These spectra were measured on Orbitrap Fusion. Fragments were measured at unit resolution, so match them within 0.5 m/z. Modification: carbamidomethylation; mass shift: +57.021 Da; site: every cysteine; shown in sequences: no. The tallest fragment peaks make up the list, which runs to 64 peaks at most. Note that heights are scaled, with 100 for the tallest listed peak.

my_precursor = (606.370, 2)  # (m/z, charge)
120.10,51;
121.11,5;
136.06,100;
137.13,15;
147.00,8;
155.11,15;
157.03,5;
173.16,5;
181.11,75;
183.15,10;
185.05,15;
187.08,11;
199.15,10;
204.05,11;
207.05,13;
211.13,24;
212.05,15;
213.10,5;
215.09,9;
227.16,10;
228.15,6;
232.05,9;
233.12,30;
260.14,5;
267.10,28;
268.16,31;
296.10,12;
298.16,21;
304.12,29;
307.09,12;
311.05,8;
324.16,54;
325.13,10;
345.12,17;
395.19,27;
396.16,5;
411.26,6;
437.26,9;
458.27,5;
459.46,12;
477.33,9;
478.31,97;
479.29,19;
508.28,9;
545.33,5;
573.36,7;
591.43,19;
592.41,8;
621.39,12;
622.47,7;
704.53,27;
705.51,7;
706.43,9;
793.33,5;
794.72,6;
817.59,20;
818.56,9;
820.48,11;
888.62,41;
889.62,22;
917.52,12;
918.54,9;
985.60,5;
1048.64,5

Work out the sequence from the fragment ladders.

In neutral form, the 2+ precursor at m/z 606.370 has a mass of 1210.725 Da.

y series, read from the C-terminus, starting from water plus a proton (19.018):
y 155.11: +136.09 = an unread stretch
y 268.16: +113.05 = L/I
y 478.31: +210.15 = a mass that would fit L/I + P
y 591.43: +113.12 = L/I
y 704.53: +113.10 = L/I
y 817.59: +113.06 = L/I
y 888.62: +71.03 = A
y 1048.64: +160.02 = C(+57.02)
The last y ion falls 163.09 short of MH+, which corresponds to Y

b ions in order from the N-terminus, measured from a proton (1.007):
b2 324.16: +323.15 = a mass that would fit C(+57.02) + Y, or H + W
b3 395.19: +71.03 = A
b4 508.28: +113.09 = L/I
b5 621.39: +113.11 = L/I

Combined: YCALLL[210.15 Da]L[136.09 Da]. These steps give only the mass of each gap. Each L may be isoleucine.

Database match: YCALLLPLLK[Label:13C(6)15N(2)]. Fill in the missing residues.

210.15: PL, 210.137 by calculation
136.09: K[Label:13C(6)15N(2)], 136.109 by calculation
Calculated mass 1210.724 Da; observed 1210.725 Da.

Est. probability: 99%
Assigned peaks: 155.11: y_1+, 268.16: y_2+, 296.10: a_2+, 324.16: b_2+, 395.19: b_3+, 396.16: b_3+ isotope, 478.31: y_4+, 479.29: y_4+ isotope, 508.28: b_4+, 573.36: y_5-H2O+, 591.43: y_5+, 592.41: y_5+ isotope, 621.39: b_5+, 704.53: y_6+, 705.51: y_6+ isotope, 706.43: a_6+, 817.59: y_7+, 818.56: y_7+ isotope, 888.62: y_8+, 889.62: y_8+ isotope, 1048.64: y_9+